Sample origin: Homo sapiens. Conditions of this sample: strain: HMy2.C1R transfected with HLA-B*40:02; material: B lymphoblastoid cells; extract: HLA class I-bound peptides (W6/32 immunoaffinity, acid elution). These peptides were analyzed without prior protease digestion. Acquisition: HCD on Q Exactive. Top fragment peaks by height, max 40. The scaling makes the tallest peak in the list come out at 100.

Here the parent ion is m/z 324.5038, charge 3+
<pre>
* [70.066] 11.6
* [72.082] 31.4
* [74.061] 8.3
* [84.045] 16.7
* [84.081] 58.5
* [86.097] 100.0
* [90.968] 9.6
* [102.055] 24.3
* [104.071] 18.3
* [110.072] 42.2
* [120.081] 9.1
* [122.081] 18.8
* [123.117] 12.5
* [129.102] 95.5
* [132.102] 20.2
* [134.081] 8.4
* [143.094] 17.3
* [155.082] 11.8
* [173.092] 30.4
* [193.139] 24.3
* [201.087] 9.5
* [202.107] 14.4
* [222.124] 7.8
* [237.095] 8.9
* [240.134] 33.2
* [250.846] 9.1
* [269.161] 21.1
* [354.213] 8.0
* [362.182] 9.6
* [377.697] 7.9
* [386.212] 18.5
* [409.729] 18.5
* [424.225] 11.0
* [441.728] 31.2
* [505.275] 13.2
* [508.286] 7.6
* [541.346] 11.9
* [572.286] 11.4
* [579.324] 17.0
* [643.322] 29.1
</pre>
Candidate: AEKAGM(ox)VHL
Assignment confidence: very high, 99%
Modifications: oxidation on M6; Formula: C41H70N12O13S; Mass error: -1.1 ppm; Explained intensity: 56%; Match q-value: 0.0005; Protein's organism: Homo sapiens; Precursor neutral mass: 970.490 Da
Peak annotations:
ion	m/z
imm V	72.082
imm E-H2O	84.045
imm K-NH3	84.081
imm L/I	86.097
imm E	102.055
imm H	110.072
y1	132.102
a2	173.092
b2	201.087
y2	269.161
y7-CH4SO^2	354.213
y7-NH3^2	377.697
y7^2	386.212
y8-H2O^2	441.728
y5-CH4SO	508.286
y5	572.286
y6-CH4SO	579.324
y6	643.322